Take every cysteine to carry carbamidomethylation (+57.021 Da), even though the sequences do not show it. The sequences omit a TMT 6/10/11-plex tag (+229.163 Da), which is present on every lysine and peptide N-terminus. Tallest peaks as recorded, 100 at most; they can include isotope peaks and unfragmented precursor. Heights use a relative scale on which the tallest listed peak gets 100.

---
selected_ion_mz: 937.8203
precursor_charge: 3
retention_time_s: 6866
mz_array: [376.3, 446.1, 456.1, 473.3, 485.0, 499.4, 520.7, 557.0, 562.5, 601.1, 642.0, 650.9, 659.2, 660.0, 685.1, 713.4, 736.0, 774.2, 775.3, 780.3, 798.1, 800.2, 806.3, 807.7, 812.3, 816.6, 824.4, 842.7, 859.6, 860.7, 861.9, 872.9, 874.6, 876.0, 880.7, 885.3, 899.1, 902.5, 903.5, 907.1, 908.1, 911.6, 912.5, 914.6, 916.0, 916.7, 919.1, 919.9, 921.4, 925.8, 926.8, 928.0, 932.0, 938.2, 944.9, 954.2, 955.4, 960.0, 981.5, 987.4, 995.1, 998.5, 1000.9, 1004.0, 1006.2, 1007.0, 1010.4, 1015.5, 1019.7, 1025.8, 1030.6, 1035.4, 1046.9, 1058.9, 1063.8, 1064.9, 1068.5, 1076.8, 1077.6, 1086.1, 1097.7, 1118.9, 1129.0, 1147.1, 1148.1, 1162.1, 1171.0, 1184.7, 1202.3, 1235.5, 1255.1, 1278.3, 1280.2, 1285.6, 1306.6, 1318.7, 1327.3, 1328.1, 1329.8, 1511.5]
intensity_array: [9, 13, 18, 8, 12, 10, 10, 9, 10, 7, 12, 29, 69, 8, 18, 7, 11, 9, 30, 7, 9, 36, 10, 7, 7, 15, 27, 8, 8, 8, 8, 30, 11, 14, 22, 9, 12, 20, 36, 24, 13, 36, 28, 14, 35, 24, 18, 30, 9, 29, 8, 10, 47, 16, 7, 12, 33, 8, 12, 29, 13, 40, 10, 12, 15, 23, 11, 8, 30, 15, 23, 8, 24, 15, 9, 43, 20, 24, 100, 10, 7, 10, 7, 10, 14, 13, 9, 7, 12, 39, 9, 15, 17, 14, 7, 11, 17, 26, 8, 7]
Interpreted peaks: 659.2 y4, 932.0 prec-H2O 3+, 1235.5 y19 2+, 800.2 b5, 1076.8 b16 2+, 456.1 b2, 685.1 b4, 1006.2 y15 2+, 1162.1 b18 2+, 899.1 y13 2+, 1010.4 b15-H2O 2+, 1063.8 y16 2+, 774.2 y5, 1015.5 b7, 1511.5 b11, 601.1 y8 2+
Likeliest peptide: IINDDQSFYADVYLEDGLIK with a sodium ion in place of a proton (+21.982 Da); the site is not settled
Est. probability: 90%
Other possibilities: nothing close
Source protein: Dihydropyrimidinase-related protein 1 (Crmp1, P97427)
Protein positions: 24-43
Protein's organism: Mus musculus

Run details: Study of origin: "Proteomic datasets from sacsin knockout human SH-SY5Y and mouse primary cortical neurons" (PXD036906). Material from Mus musculus was analysed. The digesting enzyme was trypsin. The data were collected using CID fragmentation. Fragments were measured at unit resolution, so match them within 0.5 m/z.